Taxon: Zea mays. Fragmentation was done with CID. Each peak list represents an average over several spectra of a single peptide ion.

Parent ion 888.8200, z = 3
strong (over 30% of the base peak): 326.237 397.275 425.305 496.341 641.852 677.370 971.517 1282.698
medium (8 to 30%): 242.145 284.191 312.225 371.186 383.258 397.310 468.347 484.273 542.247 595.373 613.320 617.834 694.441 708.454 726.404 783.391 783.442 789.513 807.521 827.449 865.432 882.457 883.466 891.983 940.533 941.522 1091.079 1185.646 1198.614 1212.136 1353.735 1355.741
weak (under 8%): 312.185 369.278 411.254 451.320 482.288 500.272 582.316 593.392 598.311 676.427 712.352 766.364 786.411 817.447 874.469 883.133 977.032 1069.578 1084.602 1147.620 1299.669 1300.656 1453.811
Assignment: LQELNNAVLVSALTEELTIEHLSK, probability 99%
Modifications: none
Chemical formula: C117H198N30O40
Share of listed intensity explained: 29%
Residues whose order the peaks leave open: L1-Q2, L9-L13, E20-K24
What each peak is:
- 613.320: y5
- 726.404: y6
- 827.449: y7
- 940.533: y8
- 1069.578: y9
- 1198.614: y10
- 1299.669: y11
- 891.983: y16²⁺
- 941.522: y17²⁺
- 977.032: y18²⁺
- 1091.079: y20²⁺
- 1147.620: y21²⁺
- 1212.136: y22²⁺
- 242.145: b2
- 371.186: b3
- 484.273: b4
- 598.311: b5
- 712.352: b6
- 783.391: b7
- 882.457: b8
- 883.466: y16-NH3²⁺
- 766.364: b7-NH3
- 865.432: b8-NH3
- 883.133: p-NH3³⁺
- 284.191: AVL internal
- 312.225: VLV internal
- 383.258: AVLV internal
- 1300.656: y11 iso1